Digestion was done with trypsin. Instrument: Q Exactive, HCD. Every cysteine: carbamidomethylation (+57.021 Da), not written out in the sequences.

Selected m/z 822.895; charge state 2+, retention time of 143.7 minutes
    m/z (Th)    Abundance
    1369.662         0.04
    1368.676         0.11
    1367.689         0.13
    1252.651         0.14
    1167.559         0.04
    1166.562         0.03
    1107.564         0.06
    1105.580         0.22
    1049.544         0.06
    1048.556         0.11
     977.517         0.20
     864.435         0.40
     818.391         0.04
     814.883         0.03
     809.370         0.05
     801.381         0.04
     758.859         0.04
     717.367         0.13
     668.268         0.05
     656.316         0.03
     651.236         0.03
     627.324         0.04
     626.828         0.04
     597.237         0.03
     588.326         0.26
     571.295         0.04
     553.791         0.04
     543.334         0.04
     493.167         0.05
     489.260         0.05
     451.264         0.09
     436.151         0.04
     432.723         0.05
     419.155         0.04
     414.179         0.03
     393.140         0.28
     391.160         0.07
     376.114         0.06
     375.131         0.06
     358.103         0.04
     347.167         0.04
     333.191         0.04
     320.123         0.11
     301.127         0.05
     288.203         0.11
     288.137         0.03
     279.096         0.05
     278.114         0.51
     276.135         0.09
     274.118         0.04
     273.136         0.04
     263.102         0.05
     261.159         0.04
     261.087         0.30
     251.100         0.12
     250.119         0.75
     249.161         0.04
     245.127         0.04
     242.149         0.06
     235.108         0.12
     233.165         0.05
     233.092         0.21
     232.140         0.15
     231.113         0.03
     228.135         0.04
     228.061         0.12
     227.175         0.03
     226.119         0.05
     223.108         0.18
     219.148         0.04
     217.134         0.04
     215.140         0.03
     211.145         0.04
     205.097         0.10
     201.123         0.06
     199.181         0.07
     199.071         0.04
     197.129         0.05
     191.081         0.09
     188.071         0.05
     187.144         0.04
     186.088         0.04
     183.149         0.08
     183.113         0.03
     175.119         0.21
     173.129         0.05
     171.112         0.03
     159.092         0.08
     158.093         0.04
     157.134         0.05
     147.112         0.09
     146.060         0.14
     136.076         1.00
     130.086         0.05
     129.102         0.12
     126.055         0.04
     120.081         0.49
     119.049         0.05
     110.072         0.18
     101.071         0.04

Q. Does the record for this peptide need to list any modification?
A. No reportable modification.

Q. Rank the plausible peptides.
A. NYDFGAIFEHYLR
Probability correct: 0.99

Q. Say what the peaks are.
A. 110.072 immonium H | 120.081 immonium F | 136.076 immonium Y | 158.093 y1-NH3 | 175.119 y1 | 205.097 internal FG | 233.165 internal IF-CO | 235.108 internal DF-CO | 242.149 internal GAI | 250.119 a2 | 261.087 b2-NH3 | 261.159 internal IF | 263.102 internal DF | 273.136 internal HY-CO | 276.135 internal FGA | 278.114 b2 | 279.096 internal YD | 288.203 y2 | 301.127 internal HY | 320.123 internal DFG | 375.131 b3-H2O | 376.114 b3-NH3 | 391.160 internal DFGA | 393.140 b3 | 414.179 internal FEH | 432.723 y6++ | 451.264 y3 | 489.260 y7++ | 571.295 y4-NH3 | 588.326 y4 | 597.237 b5 | 626.828 y10++ | 627.324 y10++ isotope | 651.236 b6-NH3 | 668.268 b6 | 717.367 y5 | 864.435 y6 | 977.517 y7 | 1048.556 y8 | 1105.580 y9 | 1252.651 y10 | 1367.689 y11

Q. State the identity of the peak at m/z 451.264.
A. What appears at m/z 451.264 is y3, namely the last 3 residues (YLR), charge 1+.

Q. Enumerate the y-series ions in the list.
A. y1, y2, y3, y4, y5, y6, y7, y8, y9, y10 and y11.